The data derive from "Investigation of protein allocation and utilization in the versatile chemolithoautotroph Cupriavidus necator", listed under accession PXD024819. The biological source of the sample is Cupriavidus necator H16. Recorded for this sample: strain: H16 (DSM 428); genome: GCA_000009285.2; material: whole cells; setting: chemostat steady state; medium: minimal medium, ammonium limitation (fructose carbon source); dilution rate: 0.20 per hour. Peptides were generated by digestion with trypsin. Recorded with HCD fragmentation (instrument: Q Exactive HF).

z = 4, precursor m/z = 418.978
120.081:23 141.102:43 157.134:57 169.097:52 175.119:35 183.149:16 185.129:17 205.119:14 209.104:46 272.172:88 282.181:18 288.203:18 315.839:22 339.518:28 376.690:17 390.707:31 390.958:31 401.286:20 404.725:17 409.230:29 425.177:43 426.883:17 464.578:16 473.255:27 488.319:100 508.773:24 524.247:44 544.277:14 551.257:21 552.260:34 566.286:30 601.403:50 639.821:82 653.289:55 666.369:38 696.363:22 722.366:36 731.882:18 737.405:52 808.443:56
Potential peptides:
1) LPALFDAHAAGSLHPR, 99%
Formula: C76H117N23O20
Monoisotopic mass: 1671.8845 Da
Matched intensity: 69%
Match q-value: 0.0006
Protein: Glucose-6-phosphate 1-dehydrogenase (zwf2, Q0K136)
Observed mass: 1671.883 Da
Cleavage: one end was not made by the enzyme
Fragment annotation: 175.119: y1; 272.172: y2; 409.230: y3; 205.119: y3²⁺; 666.369: y6; 737.405: y7; 808.443: y8; 404.725: y8²⁺; 473.255: y9²⁺; 315.839: y9³⁺; 508.773: y10²⁺; 339.518: y10³⁺; 566.286: y11²⁺; 639.821: y12²⁺; 426.883: y12³⁺; 696.363: y13²⁺; 464.578: y13³⁺; 731.882: y14²⁺; 390.707: y15⁴⁺; 282.181: b3; 183.149: a2; 141.102: int PA-CO; 157.134: int AL-CO; 169.097: int PA; 185.129: int AL; 209.104: int AH; 544.277: int PALFD; 120.081: imm F; 390.958: y15⁴⁺ iso1